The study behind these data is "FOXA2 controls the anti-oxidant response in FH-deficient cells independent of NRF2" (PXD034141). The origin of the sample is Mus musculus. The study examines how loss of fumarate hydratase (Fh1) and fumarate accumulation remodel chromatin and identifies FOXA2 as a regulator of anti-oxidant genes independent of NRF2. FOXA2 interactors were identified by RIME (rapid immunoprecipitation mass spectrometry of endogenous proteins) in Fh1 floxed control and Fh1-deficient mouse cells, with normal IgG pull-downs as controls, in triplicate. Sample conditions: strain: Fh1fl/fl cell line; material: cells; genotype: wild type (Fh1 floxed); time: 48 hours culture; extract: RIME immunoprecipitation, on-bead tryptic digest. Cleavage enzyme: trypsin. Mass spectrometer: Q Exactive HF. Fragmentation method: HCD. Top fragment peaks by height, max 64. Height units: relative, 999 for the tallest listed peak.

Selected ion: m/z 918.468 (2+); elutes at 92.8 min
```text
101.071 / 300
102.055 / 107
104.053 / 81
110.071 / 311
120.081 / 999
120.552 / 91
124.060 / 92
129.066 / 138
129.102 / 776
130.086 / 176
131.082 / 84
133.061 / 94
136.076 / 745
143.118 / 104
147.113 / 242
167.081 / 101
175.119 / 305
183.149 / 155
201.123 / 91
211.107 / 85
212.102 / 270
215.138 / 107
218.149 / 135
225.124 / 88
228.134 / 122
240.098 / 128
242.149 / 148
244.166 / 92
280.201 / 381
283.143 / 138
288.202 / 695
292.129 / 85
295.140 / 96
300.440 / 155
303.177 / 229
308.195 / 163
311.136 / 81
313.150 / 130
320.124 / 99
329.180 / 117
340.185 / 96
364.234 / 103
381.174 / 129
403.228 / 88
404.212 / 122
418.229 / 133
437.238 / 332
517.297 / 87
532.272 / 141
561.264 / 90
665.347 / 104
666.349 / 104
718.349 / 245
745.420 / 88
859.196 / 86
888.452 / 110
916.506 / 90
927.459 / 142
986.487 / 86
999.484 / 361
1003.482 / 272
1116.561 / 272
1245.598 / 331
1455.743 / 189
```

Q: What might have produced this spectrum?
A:
1. [Gln->pyro-Glu]-QATPPIELDAVWEDIR (strong, 90%)

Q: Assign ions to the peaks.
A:
Q immonium: 101.071
E immonium: 102.055
y1: 175.119
y2: 288.202
int. PPI: 308.195
int. PIE: 340.185
b4: 381.174
y3: 403.228
int. PPIE: 437.238
y4: 532.272
int. PPIELD: 665.347
y5: 718.349
y7: 888.452
y8: 1003.482
y9: 1116.561
y10: 1245.598
y12: 1455.743